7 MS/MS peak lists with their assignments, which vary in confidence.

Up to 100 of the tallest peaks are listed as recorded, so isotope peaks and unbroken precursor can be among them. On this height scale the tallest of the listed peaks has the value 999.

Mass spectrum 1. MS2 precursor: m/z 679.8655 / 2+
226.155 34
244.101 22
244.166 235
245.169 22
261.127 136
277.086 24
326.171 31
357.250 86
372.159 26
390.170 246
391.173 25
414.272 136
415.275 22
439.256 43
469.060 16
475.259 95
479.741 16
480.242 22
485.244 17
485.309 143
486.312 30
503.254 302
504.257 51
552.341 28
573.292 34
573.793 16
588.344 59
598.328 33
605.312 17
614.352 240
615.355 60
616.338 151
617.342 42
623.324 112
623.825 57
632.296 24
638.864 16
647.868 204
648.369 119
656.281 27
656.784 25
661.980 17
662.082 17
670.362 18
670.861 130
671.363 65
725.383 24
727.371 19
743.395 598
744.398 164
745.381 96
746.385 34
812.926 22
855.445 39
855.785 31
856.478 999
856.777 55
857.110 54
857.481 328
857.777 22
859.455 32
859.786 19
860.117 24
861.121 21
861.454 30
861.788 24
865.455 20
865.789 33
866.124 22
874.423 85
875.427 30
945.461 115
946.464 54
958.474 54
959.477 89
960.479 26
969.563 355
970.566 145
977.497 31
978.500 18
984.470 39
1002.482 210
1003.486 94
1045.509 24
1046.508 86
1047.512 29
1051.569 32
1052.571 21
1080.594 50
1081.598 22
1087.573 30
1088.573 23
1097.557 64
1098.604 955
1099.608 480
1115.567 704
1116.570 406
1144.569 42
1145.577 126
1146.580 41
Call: LM[Oxidation]EILEEAGLPK (confidence 0.99)
Fragment annotation: 226.155 y2-H2O | 244.166 y2 | 245.169 y2 iso1 | 261.127 b2 | 277.086 int M[Oxidation]E | 326.171 b3-CH4SO | 357.250 y3 | 372.159 b3-H2O | 390.170 b3 | 391.173 b3 iso1 | 414.272 y4 | 415.275 y4 iso1 | 439.256 b4-CH4SO | 475.259 a4 | 485.244 b4-H2O | 485.309 y5 | 486.312 y5 iso1 | 503.254 b4 | 504.257 b4 iso1 | 552.341 b5-CH4SO | 588.344 a5 | 598.328 b5-H2O | 614.352 y6 | 615.355 y6 iso1 | 616.338 b5 | 617.342 b5 iso1 | 623.324 y11++ | 623.825 y11++ iso1 | 647.868 precursor-CH4SO++ | 648.369 precursor-CH4SO++ iso1 | 670.861 precursor-H2O++ | 671.363 precursor-H2O++ iso1 | 725.383 y7-H2O | 727.371 b6-H2O | 743.395 y7 | 744.398 y7 iso1 | 745.381 b6 | 746.385 b6 iso1 | 856.478 y8 | 857.481 y8 iso1 | 874.423 b7 | 875.427 b7 iso1 | 945.461 b8 | 946.464 b8 iso1 | 969.563 y9 | 970.566 y9 iso1 | 984.470 b9-H2O | 1002.482 b9 | 1003.486 b9 iso1 | 1051.569 b10-CH4SO | 1052.571 b10-CH4SO iso1 | 1080.594 y10-H2O | 1081.598 y10-H2O iso1 | 1087.573 a10 | 1088.573 a10 iso1 | 1097.557 b10-H2O | 1098.604 y10 | 1099.608 y10 iso1 | 1115.567 b10 | 1116.570 b10 iso1

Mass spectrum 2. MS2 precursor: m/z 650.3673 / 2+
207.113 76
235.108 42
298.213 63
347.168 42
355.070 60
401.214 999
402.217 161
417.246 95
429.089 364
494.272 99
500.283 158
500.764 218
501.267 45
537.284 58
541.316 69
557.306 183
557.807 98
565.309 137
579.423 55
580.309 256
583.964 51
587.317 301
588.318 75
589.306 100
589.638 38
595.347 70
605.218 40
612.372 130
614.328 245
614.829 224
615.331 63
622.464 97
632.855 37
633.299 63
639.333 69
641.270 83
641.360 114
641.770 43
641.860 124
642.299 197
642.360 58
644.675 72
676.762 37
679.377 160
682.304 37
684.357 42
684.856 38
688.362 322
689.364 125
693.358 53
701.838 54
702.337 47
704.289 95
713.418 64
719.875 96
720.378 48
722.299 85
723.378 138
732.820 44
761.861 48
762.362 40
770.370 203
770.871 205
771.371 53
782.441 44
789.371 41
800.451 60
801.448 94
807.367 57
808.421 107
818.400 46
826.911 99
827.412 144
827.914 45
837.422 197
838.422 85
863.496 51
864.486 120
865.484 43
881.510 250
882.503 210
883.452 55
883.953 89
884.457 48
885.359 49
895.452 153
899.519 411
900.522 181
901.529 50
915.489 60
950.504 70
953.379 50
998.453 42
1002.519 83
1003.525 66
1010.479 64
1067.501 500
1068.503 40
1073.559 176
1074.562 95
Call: LLASNLTSVPER (confidence 0.99)
Fragment annotation: 298.213 b3 | 401.214 y3 | 402.217 y3 iso1 | 500.283 y4 | 537.284 y10++ | 587.317 y5 | 588.318 y5 iso1 | 595.347 b6-NH3 | 612.372 b6 | 641.360 precursor-H2O++ | 641.860 precursor-NH3++ | 642.360 precursor-NH3++ iso1 | 688.362 y6 | 689.364 y6 iso1 | 713.418 b7 | 782.441 b8-H2O | 800.451 b8 | 801.448 y7 | 881.510 b9-H2O | 899.519 b9 | 900.522 b9 iso1 | 901.529 b9 iso2 | 915.489 y8 | 1002.519 y9 | 1003.525 y9 iso1 | 1073.559 y10 | 1074.562 y10 iso1

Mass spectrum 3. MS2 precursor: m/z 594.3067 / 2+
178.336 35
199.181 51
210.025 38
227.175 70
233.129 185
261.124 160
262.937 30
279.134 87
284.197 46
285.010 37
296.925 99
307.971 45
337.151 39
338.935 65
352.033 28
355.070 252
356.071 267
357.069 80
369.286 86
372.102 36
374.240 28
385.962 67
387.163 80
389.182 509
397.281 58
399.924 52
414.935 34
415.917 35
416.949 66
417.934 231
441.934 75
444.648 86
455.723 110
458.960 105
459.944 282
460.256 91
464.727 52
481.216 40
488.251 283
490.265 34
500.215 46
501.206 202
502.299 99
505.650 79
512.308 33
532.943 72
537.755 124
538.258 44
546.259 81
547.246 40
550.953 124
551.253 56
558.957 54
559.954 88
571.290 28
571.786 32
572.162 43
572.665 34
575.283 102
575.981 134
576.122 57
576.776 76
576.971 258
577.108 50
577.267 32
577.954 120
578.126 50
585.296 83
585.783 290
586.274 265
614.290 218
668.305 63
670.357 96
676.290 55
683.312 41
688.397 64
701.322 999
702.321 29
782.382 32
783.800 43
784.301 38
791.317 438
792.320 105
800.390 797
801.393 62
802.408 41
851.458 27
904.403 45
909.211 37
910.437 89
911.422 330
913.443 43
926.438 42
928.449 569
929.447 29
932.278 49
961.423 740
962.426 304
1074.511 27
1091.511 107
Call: [Gln->pyro-Glu]-QPQYSVQVQK (confidence 0.90)
Fragment annotation: 337.151 b3 | 374.240 y3 | 490.265 y8++ | 500.215 b4 | 502.299 y4 | 585.296 precursor-H2O++ | 668.305 b6-H2O | 688.397 y6 | 851.458 y7 | 913.443 b8

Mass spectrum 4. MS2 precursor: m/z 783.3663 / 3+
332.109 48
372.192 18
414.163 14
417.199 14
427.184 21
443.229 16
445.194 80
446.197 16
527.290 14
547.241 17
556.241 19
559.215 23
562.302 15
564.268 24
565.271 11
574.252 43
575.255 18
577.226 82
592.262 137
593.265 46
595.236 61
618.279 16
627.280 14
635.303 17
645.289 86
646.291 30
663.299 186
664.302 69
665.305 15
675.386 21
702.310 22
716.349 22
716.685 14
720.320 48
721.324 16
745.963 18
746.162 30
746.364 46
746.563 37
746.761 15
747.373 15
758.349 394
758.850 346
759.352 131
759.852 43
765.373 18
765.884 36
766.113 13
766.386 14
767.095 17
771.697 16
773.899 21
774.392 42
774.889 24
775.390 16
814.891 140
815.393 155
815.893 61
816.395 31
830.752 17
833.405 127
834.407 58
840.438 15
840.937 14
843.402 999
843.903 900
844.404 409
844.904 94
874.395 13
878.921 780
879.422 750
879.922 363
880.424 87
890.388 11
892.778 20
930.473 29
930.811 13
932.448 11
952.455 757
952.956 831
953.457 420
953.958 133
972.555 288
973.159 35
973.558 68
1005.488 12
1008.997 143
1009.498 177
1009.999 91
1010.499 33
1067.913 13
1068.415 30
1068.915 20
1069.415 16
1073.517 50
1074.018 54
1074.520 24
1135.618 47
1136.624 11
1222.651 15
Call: SDELFAGLPAEQTVWMSHSDK (confidence 0.90)
Fragment annotation: 332.109 b3 | 417.199 a4 | 427.184 b4-H2O | 445.194 b4 | 446.197 b4 iso1 | 556.241 y5-NH3 | 564.268 a5 | 565.271 a5 iso1 | 574.252 b5-H2O | 575.255 b5-H2O iso1 | 592.262 b5 | 593.265 b5 iso1 | 635.303 a6 | 645.289 b6-H2O | 646.291 b6-H2O iso1 | 663.299 b6 | 664.302 b6 iso1 | 665.305 b6 iso2 | 702.310 b7-H2O | 720.320 b7 | 721.324 b7 iso1 | 758.349 y13++ | 758.850 y13++ iso1 | 759.352 y13++ iso2 | 759.852 y13++ iso3 | 814.891 y14++ | 815.393 b8-H2O | 816.395 b8-H2O iso1 | 833.405 b8 | 834.407 b8 iso1 | 843.402 y15++ | 843.903 y15++ iso1 | 844.404 y15++ iso2 | 844.904 y15++ iso3 | 878.921 y16++ | 879.422 y16++ iso1 | 879.922 y16++ iso2 | 880.424 y16++ iso3 | 890.388 y7 | 952.455 y17++ | 952.956 y17++ iso1 | 953.457 y17++ iso2 | 953.958 y17++ iso3 | 1008.997 y18++ | 1009.498 y18++ iso1 | 1009.999 y18++ iso2 | 1010.499 y18++ iso3 | 1073.517 y19++ | 1074.018 y19++ iso1 | 1074.520 y19++ iso2

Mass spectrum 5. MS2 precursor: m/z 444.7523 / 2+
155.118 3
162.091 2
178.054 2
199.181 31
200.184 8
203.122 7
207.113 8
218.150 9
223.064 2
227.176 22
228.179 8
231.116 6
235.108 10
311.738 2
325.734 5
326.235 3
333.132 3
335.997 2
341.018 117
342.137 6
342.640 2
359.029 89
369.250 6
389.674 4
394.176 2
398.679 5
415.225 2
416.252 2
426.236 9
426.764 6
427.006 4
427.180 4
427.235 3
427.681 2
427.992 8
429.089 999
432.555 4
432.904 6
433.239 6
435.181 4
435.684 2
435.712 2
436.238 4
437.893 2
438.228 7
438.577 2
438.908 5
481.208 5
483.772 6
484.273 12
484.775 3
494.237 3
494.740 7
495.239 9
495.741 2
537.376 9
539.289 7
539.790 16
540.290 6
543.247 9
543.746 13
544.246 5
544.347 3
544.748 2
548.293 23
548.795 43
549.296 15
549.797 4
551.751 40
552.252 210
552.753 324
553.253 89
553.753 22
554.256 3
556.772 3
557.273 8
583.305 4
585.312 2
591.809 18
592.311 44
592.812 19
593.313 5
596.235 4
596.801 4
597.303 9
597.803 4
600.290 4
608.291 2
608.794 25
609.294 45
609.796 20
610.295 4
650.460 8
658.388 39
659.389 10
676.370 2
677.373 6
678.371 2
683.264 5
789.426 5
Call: VMNGNIIK (confidence 0.60); alternatively other (confidence 0.40)
Fragment annotation: 203.122 a2 | 231.116 b2 | 436.238 precursor-NH3++ | 544.347 y5 | 658.388 y6 | 659.389 y6 iso1 | 789.426 y7

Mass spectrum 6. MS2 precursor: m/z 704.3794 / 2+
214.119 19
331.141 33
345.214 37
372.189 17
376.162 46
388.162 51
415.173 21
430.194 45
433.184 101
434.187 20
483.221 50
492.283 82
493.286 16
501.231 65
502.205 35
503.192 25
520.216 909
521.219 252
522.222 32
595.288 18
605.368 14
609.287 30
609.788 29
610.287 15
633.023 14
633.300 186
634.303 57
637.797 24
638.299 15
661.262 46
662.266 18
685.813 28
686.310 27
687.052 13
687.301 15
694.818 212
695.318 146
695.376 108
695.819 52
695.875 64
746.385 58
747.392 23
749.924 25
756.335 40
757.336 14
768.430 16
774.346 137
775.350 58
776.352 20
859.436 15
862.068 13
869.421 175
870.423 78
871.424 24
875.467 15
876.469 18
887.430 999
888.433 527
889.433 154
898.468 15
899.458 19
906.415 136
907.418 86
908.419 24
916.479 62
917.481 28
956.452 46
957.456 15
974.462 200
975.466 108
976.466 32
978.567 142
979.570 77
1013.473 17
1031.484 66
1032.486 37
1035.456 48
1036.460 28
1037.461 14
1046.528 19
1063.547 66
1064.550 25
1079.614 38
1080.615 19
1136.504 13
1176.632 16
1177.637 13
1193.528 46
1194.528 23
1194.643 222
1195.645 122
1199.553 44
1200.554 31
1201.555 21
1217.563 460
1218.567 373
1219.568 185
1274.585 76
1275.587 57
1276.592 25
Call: NVDTPLYLFPTK (confidence 0.99)
Fragment annotation: 214.119 b2 | 345.214 y3 | 430.194 b4 | 492.283 y4 | 493.286 y4 iso1 | 605.368 y5 | 695.376 precursor-H2O++ | 695.875 precursor-H2O++ iso1 | 768.430 y6 | 898.468 b8-H2O | 899.458 b8-NH3 | 916.479 b8 | 917.481 b8 iso1 | 978.567 y8 | 979.570 y8 iso1 | 1046.528 b9-NH3 | 1063.547 b9 | 1064.550 b9 iso1 | 1079.614 y9 | 1080.615 y9 iso1 | 1176.632 y10-H2O | 1177.637 y10-H2O iso1 | 1194.643 y10 | 1195.645 y10 iso1

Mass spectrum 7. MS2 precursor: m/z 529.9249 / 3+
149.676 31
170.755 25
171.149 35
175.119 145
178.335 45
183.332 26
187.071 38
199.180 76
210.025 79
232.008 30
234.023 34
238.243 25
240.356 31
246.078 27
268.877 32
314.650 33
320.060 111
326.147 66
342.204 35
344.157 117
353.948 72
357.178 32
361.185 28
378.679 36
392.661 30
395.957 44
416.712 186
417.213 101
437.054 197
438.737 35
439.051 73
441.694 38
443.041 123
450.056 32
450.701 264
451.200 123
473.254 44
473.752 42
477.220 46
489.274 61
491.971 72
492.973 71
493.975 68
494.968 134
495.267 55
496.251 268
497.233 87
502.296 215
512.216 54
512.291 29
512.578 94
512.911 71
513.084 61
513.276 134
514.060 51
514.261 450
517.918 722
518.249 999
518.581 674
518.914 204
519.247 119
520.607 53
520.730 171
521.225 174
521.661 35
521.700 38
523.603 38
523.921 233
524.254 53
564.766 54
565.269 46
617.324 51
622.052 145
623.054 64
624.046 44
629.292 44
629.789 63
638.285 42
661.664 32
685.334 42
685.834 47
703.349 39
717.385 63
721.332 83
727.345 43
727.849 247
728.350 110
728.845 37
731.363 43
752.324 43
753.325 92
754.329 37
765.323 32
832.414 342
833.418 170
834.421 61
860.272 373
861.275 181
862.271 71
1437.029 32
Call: QALEDAQTNNNLEK (confidence 0.90)
Fragment annotation: 357.178 y6-H2O++ | 416.712 y7++ | 417.213 y7++ iso1 | 523.921 precursor-H2O+++ | 524.254 precursor-H2O+++ iso1 | 564.766 y10-H2O++ | 565.269 y10-H2O++ iso1 | 617.324 y5 | 629.292 y11-H2O++ | 629.789 y11-NH3++ | 638.285 y11++ | 685.834 y12-H2O++ | 731.363 y6 | 832.414 y7 | 833.418 y7 iso1 | 834.421 y7 iso2

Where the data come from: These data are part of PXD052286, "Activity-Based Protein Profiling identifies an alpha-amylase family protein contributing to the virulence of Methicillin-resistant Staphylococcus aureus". Organism(s): Staphylococcus aureus. Recorded for this sample: strain: USA300 JE2; material: cells; medium: tryptic soy agar with 100 mM MgCl2; time: 24 h growth; extract: streptavidin enrichment of probe-labelled proteins. The protease used was trypsin. The instrument was LTQ Orbitrap, and the fragmentation method was CID.